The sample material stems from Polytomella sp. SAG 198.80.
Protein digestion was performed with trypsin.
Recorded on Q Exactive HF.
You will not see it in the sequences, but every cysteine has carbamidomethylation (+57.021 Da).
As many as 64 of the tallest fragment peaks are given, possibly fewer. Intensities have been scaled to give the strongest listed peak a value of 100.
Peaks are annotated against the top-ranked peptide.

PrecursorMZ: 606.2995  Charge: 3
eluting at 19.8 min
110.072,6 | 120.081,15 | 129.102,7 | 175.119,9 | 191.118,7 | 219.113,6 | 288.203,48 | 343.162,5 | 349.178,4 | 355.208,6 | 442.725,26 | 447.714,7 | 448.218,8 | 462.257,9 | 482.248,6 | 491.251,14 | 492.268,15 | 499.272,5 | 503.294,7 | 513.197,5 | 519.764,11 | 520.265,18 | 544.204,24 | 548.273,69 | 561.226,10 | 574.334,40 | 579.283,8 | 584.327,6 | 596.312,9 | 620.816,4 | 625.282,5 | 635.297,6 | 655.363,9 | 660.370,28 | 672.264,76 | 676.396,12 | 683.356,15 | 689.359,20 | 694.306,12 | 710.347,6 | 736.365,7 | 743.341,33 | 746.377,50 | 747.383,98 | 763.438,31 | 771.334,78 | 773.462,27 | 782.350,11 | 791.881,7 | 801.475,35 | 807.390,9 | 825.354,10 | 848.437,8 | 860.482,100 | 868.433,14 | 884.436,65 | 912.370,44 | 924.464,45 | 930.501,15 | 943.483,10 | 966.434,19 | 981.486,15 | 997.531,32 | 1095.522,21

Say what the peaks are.
- 175.119: y1 +R
- 288.203: y2 +I
- 660.370: y6
- 773.462: y7 +L
- 860.482: y8 +S
- 997.531: y9 +H
- 499.272: y9 2+
- 620.816: y12 2+ +GDA
- 219.113: b2 +FA
- 191.118: a2
- 110.072: Imm-H
- 120.081: Imm-F

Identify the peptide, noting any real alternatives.
  FAQETGDAHSLSAVDIR, 99%

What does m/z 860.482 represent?
m/z 860.482 is due to y8, that is, the last 8 residues (SLSAVDIR), charge 1+.

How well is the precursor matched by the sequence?
Using the theoretical m/z of 606.2990, one obtains an error of +0.8 ppm.

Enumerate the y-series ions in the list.
y1, y2, y6, y7, y8, y9 and y12.

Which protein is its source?
PIN domain-containing protein (PPAR00522_LOCUS3905, A0A7S0YFH1, Polytomella parva), residues 93 to 109.